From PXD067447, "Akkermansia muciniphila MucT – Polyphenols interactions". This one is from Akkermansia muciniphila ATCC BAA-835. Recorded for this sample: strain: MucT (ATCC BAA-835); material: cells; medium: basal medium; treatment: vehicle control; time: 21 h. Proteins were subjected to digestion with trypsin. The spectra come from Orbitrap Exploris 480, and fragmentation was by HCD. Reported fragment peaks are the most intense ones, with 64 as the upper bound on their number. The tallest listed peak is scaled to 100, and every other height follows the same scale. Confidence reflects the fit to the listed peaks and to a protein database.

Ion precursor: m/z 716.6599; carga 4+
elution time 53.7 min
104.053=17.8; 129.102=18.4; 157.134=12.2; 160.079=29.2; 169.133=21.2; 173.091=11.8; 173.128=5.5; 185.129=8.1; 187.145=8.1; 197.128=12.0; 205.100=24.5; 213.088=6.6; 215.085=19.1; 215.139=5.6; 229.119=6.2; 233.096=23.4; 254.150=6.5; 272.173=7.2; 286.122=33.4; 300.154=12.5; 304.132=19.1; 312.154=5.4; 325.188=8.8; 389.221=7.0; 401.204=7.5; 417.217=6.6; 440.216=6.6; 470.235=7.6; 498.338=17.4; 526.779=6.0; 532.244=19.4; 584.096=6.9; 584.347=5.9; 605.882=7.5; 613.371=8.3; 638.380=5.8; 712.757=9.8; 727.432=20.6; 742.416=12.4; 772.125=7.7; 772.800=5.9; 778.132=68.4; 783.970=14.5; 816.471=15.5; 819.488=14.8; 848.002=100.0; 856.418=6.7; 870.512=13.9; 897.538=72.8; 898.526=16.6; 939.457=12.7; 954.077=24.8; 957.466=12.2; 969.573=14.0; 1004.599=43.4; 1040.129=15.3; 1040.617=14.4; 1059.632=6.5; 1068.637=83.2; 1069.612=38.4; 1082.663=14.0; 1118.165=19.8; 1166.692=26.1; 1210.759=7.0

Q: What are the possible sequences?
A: MTALDPVGATLVGALGWKLVKEDILPR
How sure: 0.99

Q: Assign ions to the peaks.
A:
* 104.053 = imm(M)
* 157.134 = AL-CO internal
* 169.133 = PV-CO internal
* 173.091 = TA internal
* 185.129 = AL internal
* 187.145 = TL-CO internal
* 197.128 = PV internal
* 205.100 = a(2)
* 213.088 = DP internal
* 215.085 = b(2)-H2O
* 215.139 = TL internal
* 229.119 = LD internal
* 233.096 = b(2)
* 254.150 = PVG internal
* 272.173 = y(2)
* 286.122 = b(3)-H2O
* 300.154 = ALD internal
* 304.132 = b(3)
* 312.154 = DPV internal
* 325.188 = PVGA internal
* 389.221 = a(4)
* 401.204 = TALD internal
* 417.217 = b(4)
* 498.338 = y(4)
* 532.244 = b(5)
* 605.882 = y(10)++
* 613.371 = y(5)
* 712.757 = y(20)+++
* 727.432 = y(12)++
* 742.416 = y(6)
* 778.132 = y(22)+++
* 783.970 = y(13)++
* 816.471 = y(23)+++
* 819.488 = y(14)++
* 848.002 = y(15)++
* 856.418 = b(9)
* 870.512 = y(7)
* 897.538 = y(16)++
* 939.457 = b(10)-H2O
* 954.077 = y(17)++
* 957.466 = b(10)
* 969.573 = y(8)
* 1004.599 = y(18)++
* 1040.129 = y(19)++
* 1059.632 = y(20)-H2O++
* 1068.637 = y(20)++
* 1082.663 = y(9)
* 1118.165 = y(21)++
* 1166.692 = y(22)++
* 1210.759 = y(10)

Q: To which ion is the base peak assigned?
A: The peak at m/z 848.002 is assigned to y(15)++, which represents the last 15 residues (GALGWKLVKEDILPR), charge 2+.

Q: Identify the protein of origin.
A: Orotate phosphoribosyltransferase (pyrE, B2UPP1), residues 38 to 64.